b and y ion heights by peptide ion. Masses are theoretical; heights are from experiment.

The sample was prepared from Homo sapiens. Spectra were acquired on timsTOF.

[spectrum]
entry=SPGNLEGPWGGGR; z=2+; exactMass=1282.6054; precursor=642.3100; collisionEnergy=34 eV
| Mass | Int. | annotation |
| :--- | :--- | :--- |
| 346.1833 | 84 | y(4) |
| 469.2405 | 59 | b(5) |
| 532.2626 | 72 | y(5) |
| 629.3154 | 74 | y(6) |
| 655.3046 | 34 | b(7) |
| 686.3369 | 59 | y(7) |
| 815.3795 | 100 | y(8) |
| 995.4581 | 10 | b(10) |
| 1099.5280 | 26 | y(11) |

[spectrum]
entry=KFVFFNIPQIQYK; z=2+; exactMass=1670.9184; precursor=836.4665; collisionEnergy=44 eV
| Mass | Int. | annotation |
| :--- | :--- | :--- |
| 276.1707 | 37 | b(2) |
| 310.1761 | 29 | y(2) |
| 375.2391 | 25 | b(3) |
| 438.2347 | 35 | y(3) |
| 522.3075 | 24 | b(4) |
| 551.3188 | 28 | y(4) |
| 669.3759 | 35 | b(5) |
| 679.3774 | 37 | y(5) |
| 776.4301 | 100 | y(6) |
| 783.4188 | 38 | b(6) |
| 889.5142 | 28 | y(7) |
| 896.5029 | 71 | b(7) |
| 993.5557 | 61 | b(8) |
| 1003.5571 | 58 | y(8) |
| 1121.6143 | 20 | b(9) |
| 1150.6255 | 29 | y(9) |
| 1234.6982 | 13 | b(10) |
| 1297.6940 | 40 | y(10) |
| 1396.7623 | 15 | y(11) |

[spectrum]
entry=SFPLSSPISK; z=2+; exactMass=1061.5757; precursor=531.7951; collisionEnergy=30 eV
| Mass | Int. | annotation |
| :--- | :--- | :--- |
| 234.1448 | 47 | y(2) |
| 444.2816 | 51 | y(4) |
| 445.2445 | 41 | b(4) |
| 531.3137 | 49 | y(5) |
| 532.2766 | 100 | b(5) |
| 618.3457 | 96 | y(6) |
| 731.4298 | 26 | y(7) |
| 828.4825 | 83 | y(8) |

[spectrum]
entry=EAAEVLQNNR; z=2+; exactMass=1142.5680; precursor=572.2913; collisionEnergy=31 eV
| Mass | Int. | annotation |
| :--- | :--- | :--- |
| 201.0870 | 16 | b(2) |
| 272.1241 | 8 | b(3) |
| 289.1619 | 8 | y(2) |
| 401.1667 | 22 | b(4) |
| 403.2048 | 25 | y(3) |
| 500.2351 | 8 | b(5) |
| 531.2634 | 55 | y(4) |
| 613.3192 | 6 | b(6) |
| 644.3475 | 100 | y(5) |
| 743.4158 | 76 | y(6) |
| 855.4207 | 2 | b(8) |
| 872.4584 | 24 | y(7) |
| 943.4955 | 20 | y(8) |
| 1014.5327 | 5 | y(9) |

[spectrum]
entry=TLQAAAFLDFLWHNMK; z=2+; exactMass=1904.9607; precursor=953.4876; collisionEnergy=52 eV
| Mass | Int. | annotation |
| :--- | :--- | :--- |
| 278.1533 | 72 | y(2) |
| 343.1976 | 100 | b(3) |
| 392.1962 | 32 | y(3) |
| 414.2347 | 63 | b(4) |
| 485.2718 | 61 | b(5) |
| 529.2551 | 64 | y(4) |
| 556.3090 | 31 | b(6) |
| 703.3774 | 45 | b(7) |
| 715.3344 | 40 | y(5) |
| 828.4185 | 46 | y(6) |
| 975.4869 | 28 | y(7) |
| 1078.5568 | 29 | b(10) |
| 1090.5139 | 37 | y(8) |
| 1203.5979 | 35 | y(9) |
| 1350.6664 | 9 | y(10) |

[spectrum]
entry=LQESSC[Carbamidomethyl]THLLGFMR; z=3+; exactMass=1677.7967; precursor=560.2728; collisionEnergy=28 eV
| Mass | Int. | annotation |
| :--- | :--- | :--- |
| 437.2418 | 22 | y(7)++ |
| 487.7657 | 32 | y(8)++ |
| 510.2493 | 15 | y(4) |
| 567.7810 | 30 | y(9)++ |
| 611.2970 | 55 | y(10)++ |
| 623.3334 | 13 | y(5) |
| 654.8130 | 58 | y(11)++ |
| 719.3343 | 100 | y(12)++ |
| 736.4174 | 24 | y(6) |
| 783.3636 | 24 | y(13)++ |
| 873.4764 | 10 | y(7) |
| 943.3938 | 17 | b(8) |
| 974.5240 | 25 | y(8) |

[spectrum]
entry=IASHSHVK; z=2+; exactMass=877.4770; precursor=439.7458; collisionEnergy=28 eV
| Mass | Int. | annotation |
| :--- | :--- | :--- |
| 383.2401 | 18 | y(3) |
| 470.2722 | 100 | y(4) |
| 496.2514 | 55 | b(5) |
| 607.3311 | 73 | y(5) |
| 694.3631 | 63 | y(6) |
| 765.4002 | 57 | y(7) |

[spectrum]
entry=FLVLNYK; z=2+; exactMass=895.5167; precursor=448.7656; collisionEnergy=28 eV
| Mass | Int. | annotation |
| :--- | :--- | :--- |
| 310.1761 | 57 | y(2) |
| 424.2191 | 70 | y(3) |
| 537.3031 | 58 | y(4) |
| 636.3715 | 100 | y(5) |
| 749.4556 | 71 | y(6) |

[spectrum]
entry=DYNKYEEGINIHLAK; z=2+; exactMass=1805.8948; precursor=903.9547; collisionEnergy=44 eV
| Mass | Int. | annotation |
| :--- | :--- | :--- |
| 218.1499 | 80 | y(2) |
| 331.2340 | 42 | y(3) |
| 393.1405 | 82 | b(3) |
| 468.2929 | 100 | y(4) |
| 521.2354 | 48 | b(4) |
| 695.4199 | 51 | y(6) |
| 813.3414 | 79 | b(6) |
| 865.5254 | 69 | y(8) |
| 942.3840 | 53 | b(7) |
| 999.4054 | 44 | b(8) |
| 1112.4895 | 32 | b(9) |
| 1123.6106 | 38 | y(10) |
| 1286.6740 | 38 | y(11) |

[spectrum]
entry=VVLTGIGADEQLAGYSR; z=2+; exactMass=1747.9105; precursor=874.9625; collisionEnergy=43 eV
| Mass | Int. | annotation |
| :--- | :--- | :--- |
| 312.2282 | 39 | b(3) |
| 413.2758 | 84 | b(4) |
| 425.2143 | 91 | y(3) |
| 470.2973 | 44 | b(5) |
| 482.2358 | 65 | y(4) |
| 553.2729 | 100 | y(5) |
| 583.3813 | 80 | b(6) |
| 666.3569 | 87 | y(6) |
| 794.4155 | 85 | y(7) |
| 826.4669 | 34 | b(9) |
| 923.4581 | 49 | y(8) |
| 955.5095 | 33 | b(10) |
| 1038.4851 | 60 | y(9) |
| 1083.5681 | 66 | b(11) |
| 1109.5222 | 51 | y(10) |
| 1166.5437 | 87 | y(11) |
| 1279.6277 | 53 | y(12) |
| 1336.6492 | 53 | y(13) |
| 1437.6969 | 85 | y(14) |
| 1550.7809 | 34 | y(15) |

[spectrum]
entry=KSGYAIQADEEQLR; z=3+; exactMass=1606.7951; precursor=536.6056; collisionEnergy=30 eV
| Mass | Int. | annotation |
| :--- | :--- | :--- |
| 288.2030 | 37 | y(2) |
| 507.2562 | 56 | b(5) |
| 545.3042 | 29 | y(4) |
| 620.3402 | 36 | b(6) |
| 674.3468 | 61 | y(5) |
| 748.3988 | 38 | b(7) |
| 789.3737 | 52 | y(6) |
| 819.4359 | 27 | b(8) |
| 860.4108 | 100 | y(7) |

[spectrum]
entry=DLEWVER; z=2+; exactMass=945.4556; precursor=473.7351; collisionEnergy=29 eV
| Mass | Int. | annotation |
| :--- | :--- | :--- |
| 229.1183 | 21 | b(2) |
| 304.1616 | 44 | y(2) |
| 358.1609 | 10 | b(3) |
| 403.2299 | 27 | y(3) |
| 589.3093 | 62 | y(4) |
| 718.3519 | 100 | y(5) |

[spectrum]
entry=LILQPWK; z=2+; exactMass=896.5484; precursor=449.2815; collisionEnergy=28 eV
| Mass | Int. | annotation |
| :--- | :--- | :--- |
| 333.1921 | 30 | y(2) |
| 430.2449 | 100 | y(3) |
| 468.3181 | 19 | b(4) |
| 558.3035 | 3 | y(4) |
| 671.3875 | 42 | y(5) |
| 784.4716 | 40 | y(6) |

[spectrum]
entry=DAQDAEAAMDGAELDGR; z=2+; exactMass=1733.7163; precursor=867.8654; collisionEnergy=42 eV
| Mass | Int. | annotation |
| :--- | :--- | :--- |
| 232.1404 | 53 | y(2) |
| 315.1299 | 96 | b(3) |
| 347.1674 | 43 | y(3) |
| 430.1569 | 68 | b(4) |
| 460.2514 | 49 | y(4) |
| 501.1940 | 28 | b(5) |
| 589.2940 | 53 | y(5) |
| 630.2366 | 31 | b(6) |
| 660.3311 | 32 | y(6) |
| 701.2737 | 63 | b(7) |
| 717.3526 | 44 | y(7) |
| 772.3108 | 46 | b(8) |
| 832.3795 | 26 | y(8) |
| 903.3513 | 34 | b(9) |
| 963.4200 | 83 | y(9) |
| 1034.4572 | 100 | y(10) |
| 1105.4943 | 92 | y(11) |
| 1146.4368 | 41 | b(12) |
| 1234.5369 | 45 | y(12) |
| 1305.5740 | 37 | y(13) |
| 1420.6010 | 23 | y(14) |